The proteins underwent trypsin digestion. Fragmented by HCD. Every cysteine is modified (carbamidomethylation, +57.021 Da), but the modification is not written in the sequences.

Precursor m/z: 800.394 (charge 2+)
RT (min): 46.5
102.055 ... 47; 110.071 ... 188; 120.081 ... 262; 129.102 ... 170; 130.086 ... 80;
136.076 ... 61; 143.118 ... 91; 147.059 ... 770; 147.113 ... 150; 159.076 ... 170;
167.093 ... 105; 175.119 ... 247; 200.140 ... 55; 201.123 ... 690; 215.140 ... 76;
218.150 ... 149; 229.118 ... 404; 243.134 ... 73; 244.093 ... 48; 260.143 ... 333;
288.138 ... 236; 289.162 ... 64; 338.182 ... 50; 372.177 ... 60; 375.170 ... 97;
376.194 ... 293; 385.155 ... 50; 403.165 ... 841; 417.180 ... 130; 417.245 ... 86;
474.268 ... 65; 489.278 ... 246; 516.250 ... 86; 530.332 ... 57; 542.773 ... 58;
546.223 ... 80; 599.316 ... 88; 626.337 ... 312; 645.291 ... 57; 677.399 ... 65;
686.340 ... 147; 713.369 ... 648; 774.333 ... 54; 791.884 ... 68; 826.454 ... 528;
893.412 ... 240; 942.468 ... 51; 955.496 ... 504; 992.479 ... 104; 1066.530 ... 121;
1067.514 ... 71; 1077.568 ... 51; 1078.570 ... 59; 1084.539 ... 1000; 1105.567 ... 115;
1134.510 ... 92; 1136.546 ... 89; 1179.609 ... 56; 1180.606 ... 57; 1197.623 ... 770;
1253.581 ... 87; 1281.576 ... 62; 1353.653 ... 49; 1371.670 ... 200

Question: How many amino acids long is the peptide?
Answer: Number of residues: 13.

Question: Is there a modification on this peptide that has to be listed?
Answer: Yes (carbamylation on the N-terminus).

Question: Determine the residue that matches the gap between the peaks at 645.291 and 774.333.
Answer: The match is glutamate (E): gap 129.042, residue mass 129.043.

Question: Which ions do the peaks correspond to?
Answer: {"175.119": "y1 +R", "289.162": "y2 +N", "376.194": "y3 +S", "489.278": "y4 +L", "626.337": "y5 +H", "713.369": "y6 +S", "826.454": "y7 +L", "955.496": "y8 +E", "1084.539": "y9 +E", "542.773": "y9^2", "1197.623": "y10 +L", "599.316": "y10^2", "403.165": "b3 +(carb)-DIM", "516.250": "b4 +L", "645.291": "b5 +E", "774.333": "b6 +E", "1066.530": "y9-18", "1067.514": "y9-17", "1179.609": "y10-18", "1180.606": "y10-17", "385.155": "b3-18", "375.170": "a3", "791.884": "precursor-17^2", "201.123": "int LS", "215.140": "int LE-28", "243.134": "int LE", "338.182": "int LSH", "372.177": "int LEE", "102.055": "immonium E", "110.071": "immonium H"}

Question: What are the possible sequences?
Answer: {"(carb)-DIMLEELSHLSNR": "high"}

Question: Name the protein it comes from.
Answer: Myozenin-2 (MYOZ2, Q9NPC6), residues 41 to 53.